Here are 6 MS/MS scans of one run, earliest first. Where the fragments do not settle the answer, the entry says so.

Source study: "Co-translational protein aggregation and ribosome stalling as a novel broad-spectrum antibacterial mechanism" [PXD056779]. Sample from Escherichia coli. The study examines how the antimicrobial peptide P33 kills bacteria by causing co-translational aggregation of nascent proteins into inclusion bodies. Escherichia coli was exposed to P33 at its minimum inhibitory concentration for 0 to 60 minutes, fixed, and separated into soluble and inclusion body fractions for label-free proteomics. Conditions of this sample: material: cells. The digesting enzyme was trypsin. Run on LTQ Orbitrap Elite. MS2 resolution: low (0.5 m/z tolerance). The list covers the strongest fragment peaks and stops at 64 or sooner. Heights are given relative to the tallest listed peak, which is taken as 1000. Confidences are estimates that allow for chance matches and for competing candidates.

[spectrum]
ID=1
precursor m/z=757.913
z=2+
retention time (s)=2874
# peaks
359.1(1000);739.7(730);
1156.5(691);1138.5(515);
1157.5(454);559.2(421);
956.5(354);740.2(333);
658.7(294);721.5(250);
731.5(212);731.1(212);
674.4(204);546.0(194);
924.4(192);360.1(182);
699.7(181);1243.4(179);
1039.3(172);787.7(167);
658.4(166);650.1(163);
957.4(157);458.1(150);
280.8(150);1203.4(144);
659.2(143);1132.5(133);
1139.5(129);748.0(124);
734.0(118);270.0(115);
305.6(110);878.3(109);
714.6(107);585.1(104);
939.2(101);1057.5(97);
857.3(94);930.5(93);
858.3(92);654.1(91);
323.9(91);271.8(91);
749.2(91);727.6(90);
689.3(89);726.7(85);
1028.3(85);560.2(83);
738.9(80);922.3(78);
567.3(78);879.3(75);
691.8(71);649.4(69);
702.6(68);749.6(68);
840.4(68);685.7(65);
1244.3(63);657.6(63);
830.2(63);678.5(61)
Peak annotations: y3 at 359.1, y3 M+1 at 360.1, y4 at 458.1, y5 at 559.2, y5 M+1 at 560.2, b6-H2O at 567.3, b6 at 585.1, y6 at 658.4, y13²⁺ at 658.7, prec-NH3²⁺ at 749.6, b9-NH3 at 840.4, b9 at 857.3, y9 at 930.5, b10 at 956.5, b10 M+1 at 957.4, y10-NH3 at 1028.3, b11-H2O at 1039.3, b11 at 1057.5, y11 at 1132.5, b12-H2O at 1138.5, b12 at 1156.5, b12 M+1 at 1157.5, y12 at 1203.4, b13 at 1243.4, b13 M+1 at 1244.3
Sequence: VVLASN[+0.9840]GSQVTVSPR, probability 98%
Modifications: deamidation on N6

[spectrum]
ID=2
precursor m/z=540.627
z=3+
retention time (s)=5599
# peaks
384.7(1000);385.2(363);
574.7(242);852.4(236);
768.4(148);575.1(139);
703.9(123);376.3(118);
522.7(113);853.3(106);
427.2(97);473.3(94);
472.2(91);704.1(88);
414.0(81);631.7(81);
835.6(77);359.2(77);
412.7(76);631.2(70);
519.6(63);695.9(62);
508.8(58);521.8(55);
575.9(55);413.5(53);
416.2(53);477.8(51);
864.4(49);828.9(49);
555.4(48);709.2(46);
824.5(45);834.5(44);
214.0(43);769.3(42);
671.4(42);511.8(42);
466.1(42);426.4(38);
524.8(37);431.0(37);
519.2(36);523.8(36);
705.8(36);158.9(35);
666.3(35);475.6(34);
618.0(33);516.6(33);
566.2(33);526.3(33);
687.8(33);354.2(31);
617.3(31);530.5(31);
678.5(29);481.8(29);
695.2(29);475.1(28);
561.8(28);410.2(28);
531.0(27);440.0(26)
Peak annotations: b2 at 214.0, y3 at 359.2, y7²⁺ at 384.7, b7²⁺ at 427.2, y4 at 472.2, y8²⁺ at 477.8, b10²⁺ at 574.7, b11²⁺ at 631.7, b6 at 666.3, y6 at 671.4, y12²⁺ at 703.9, y7 at 768.4, y7 M+1 at 769.3, b7 at 852.4, b7 M+1 at 853.3
Sequence: [+57.0215]-GVVHDTWPQALIAR, probability 65%

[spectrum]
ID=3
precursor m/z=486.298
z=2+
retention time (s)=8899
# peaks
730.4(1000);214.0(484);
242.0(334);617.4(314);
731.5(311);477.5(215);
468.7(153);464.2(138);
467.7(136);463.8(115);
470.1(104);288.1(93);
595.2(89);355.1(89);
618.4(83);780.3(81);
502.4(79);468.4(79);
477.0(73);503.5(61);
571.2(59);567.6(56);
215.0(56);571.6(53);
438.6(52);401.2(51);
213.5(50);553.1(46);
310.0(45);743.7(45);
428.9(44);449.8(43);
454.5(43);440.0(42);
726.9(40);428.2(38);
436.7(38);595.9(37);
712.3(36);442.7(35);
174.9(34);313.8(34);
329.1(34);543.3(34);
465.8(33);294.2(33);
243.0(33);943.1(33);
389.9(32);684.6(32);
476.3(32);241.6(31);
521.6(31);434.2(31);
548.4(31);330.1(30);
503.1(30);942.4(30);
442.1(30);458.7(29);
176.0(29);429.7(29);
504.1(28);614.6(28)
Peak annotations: y1 at 174.9, a2 at 214.0, b2 at 242.0, y2 at 288.1, b3 at 355.1, y3 at 401.2, b4 at 470.1, prec-H2O²⁺ at 477.5, b5-H2O at 553.1, b5 at 571.2, y5 at 617.4, y5 M+1 at 618.4, y6-H2O at 712.3, y6 at 730.4, y6 M+1 at 731.5
Sequence: [+57.0215]-ALLDTLLR, probability 70%

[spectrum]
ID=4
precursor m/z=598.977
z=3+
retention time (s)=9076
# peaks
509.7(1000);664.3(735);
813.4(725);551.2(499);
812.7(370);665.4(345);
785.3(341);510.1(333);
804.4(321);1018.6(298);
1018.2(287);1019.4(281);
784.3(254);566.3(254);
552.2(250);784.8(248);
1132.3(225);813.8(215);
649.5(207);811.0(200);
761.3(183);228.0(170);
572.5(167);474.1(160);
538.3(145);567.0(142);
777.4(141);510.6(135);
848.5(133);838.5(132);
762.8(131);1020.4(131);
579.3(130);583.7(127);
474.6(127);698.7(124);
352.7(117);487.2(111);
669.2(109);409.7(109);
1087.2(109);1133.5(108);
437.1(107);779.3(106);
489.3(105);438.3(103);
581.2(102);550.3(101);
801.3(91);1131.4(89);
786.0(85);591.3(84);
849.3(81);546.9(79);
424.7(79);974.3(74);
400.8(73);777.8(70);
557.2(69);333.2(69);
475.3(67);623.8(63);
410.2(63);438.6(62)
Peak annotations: b2 at 228.0, y5²⁺ at 333.2, b7-H2O²⁺ at 400.8, b7²⁺ at 409.7, y7²⁺ at 424.7, y3 at 437.1, b8²⁺ at 474.1, y8²⁺ at 489.3, b9²⁺ at 509.7, y9²⁺ at 546.9, y4 at 551.2, b10-H2O²⁺ at 557.2, b10²⁺ at 566.3, y5 at 664.3, y5 M+1 at 665.4, b13²⁺ at 761.3, y6 at 777.4, y13²⁺ at 784.3, b14²⁺ at 811.0, y14²⁺ at 813.4, y7 at 848.5, y7 M+1 at 849.3, b10 at 1131.4
Sequence: [+57.0215]-IGGDRFDEAIINYVR, probability 70%

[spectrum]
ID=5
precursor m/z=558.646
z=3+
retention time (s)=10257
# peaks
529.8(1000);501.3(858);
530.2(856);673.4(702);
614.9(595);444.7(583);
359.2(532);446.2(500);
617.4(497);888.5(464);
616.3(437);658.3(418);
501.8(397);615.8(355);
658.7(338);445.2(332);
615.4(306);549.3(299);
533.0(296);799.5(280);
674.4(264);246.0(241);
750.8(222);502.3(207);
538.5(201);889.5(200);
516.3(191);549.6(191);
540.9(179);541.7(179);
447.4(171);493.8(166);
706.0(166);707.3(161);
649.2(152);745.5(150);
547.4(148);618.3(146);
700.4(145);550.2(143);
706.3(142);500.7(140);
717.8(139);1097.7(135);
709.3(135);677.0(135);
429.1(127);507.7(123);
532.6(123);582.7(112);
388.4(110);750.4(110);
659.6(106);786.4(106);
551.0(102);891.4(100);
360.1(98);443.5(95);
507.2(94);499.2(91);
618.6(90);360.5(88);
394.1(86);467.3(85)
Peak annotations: y2 at 246.0, y3 at 359.2, y3 M+1 at 360.1, y8²⁺ at 394.1, b8²⁺ at 444.7, y4 at 446.2, y4 M+1 at 447.4, b9²⁺ at 501.3, b10²⁺ at 530.2, b12²⁺ at 614.9, y6 at 616.3, b5 at 617.4, b5 M+1 at 618.3, b13²⁺ at 658.3, y7 at 673.4, y7 M+1 at 674.4, b6-H2O at 700.4, b14-H2O²⁺ at 706.0, b15²⁺ at 750.4, y8 at 786.4, b8 at 888.5, b8 M+1 at 889.5
Sequence: [+57.0215]-LADYPTVAIGGISLAR, probability 30%

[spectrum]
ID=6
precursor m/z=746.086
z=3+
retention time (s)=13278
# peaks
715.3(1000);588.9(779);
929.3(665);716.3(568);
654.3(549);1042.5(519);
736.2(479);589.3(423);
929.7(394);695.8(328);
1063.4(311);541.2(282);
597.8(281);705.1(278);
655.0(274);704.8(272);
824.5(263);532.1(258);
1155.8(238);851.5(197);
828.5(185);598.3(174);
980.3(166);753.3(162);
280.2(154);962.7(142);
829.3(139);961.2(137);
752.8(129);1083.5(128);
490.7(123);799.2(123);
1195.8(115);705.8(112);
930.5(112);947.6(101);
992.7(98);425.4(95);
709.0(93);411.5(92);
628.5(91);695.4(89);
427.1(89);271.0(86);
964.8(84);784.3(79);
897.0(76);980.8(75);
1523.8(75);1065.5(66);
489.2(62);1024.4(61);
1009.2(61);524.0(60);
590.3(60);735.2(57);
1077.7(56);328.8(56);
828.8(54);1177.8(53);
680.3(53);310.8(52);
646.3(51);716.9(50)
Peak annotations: a2 at 271.0, b3 at 427.1, y4 at 489.2, b8²⁺ at 490.7, b4 at 524.0, b9-H2O²⁺ at 532.1, b9²⁺ at 541.2, b10-H2O²⁺ at 588.9, b10²⁺ at 597.8, b11²⁺ at 654.3, b12-H2O²⁺ at 695.8, b12²⁺ at 705.1, y6 at 715.3, y6 M+1 at 716.3, b6-NH3 at 735.2, y7 at 828.5, b7 at 851.5, y8 at 929.3, b8 at 980.3, y9 at 1042.5, y10 at 1155.8
Sequence: [+57.0215]-LQQPDIVETLITLPETQLK, probability 55%